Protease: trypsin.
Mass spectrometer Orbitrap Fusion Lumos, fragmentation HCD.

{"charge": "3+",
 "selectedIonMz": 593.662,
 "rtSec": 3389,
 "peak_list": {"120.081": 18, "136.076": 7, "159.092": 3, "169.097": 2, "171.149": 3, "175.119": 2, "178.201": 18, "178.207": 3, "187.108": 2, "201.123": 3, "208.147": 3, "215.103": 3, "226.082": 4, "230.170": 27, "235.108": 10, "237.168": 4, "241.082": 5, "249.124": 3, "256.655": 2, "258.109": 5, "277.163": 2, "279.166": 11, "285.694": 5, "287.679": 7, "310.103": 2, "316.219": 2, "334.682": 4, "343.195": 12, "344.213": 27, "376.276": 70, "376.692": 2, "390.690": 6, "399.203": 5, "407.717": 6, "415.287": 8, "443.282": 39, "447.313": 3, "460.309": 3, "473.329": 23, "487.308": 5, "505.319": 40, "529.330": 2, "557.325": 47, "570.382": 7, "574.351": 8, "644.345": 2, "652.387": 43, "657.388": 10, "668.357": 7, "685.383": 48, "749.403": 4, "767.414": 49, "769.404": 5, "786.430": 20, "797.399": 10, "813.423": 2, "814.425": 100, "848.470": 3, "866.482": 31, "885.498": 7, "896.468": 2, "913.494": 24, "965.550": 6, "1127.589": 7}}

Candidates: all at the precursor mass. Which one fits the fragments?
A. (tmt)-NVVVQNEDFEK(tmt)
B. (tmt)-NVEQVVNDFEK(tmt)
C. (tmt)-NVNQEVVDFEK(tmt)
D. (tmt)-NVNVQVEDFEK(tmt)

The peptide is (tmt)-NVNQEVVDFEK(tmt) (C).

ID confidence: secure
Marked peaks: y1 = 376.276; y2 = 505.319; y3 = 652.387; y4 = 767.414; y5 = 866.482; y6 = 965.550; b1 = 344.213; b2 = 443.282; b3 = 557.325; b4 = 685.383; b5 = 814.425; b6 = 913.494; b8 = 1127.589; y2-H2O = 487.308; y4-H2O = 749.403; y5-H2O = 848.470; b4-NH3 = 668.357; b5-NH3 = 797.399; b6-NH3 = 896.468; a1 = 316.219; a2 = 415.287; a3 = 529.330; a4 = 657.388; a5 = 786.430; a6 = 885.498; internal VD-CO = 187.108; internal VD = 215.103; internal QE = 258.109; imm. F = 120.081; cleaved tag = 230.170